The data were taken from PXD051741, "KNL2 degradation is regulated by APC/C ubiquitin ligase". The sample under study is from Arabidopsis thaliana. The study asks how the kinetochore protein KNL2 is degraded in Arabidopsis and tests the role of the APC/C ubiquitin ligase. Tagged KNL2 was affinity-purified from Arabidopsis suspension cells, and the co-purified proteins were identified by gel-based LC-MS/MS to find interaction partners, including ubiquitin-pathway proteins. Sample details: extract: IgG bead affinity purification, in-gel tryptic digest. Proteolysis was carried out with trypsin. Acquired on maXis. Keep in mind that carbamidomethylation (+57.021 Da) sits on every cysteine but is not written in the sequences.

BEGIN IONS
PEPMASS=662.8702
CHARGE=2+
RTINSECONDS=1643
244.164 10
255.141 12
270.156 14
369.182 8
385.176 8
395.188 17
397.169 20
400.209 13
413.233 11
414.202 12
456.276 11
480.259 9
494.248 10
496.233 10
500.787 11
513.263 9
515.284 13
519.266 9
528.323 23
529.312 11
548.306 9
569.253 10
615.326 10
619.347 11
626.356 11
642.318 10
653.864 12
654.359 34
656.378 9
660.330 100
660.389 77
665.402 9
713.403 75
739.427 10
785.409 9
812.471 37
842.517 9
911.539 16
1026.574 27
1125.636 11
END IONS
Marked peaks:
  244.164 y(2)
  528.323 y(5)
  656.378 y(6)
  713.403 y(7)
  812.471 y(8)
  911.539 y(9)
  456.276 y(9)(2+)
  1026.574 y(10)
  1125.636 y(11)
  414.202 b(4)
  513.263 b(5)
  397.169 b(4)-17
  496.233 b(5)-17
  653.864 parent-18(2+)
  654.359 parent-17(2+)
Proposed peptide: QAVDVVGQAGRPK
Match probability: 99%
PTMs: none
Molecular formula: C56H97N19O18
Error: -0.0 ppm
Bonds covered: 8 of 12
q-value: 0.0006
Cleavage: one end was not made by the enzyme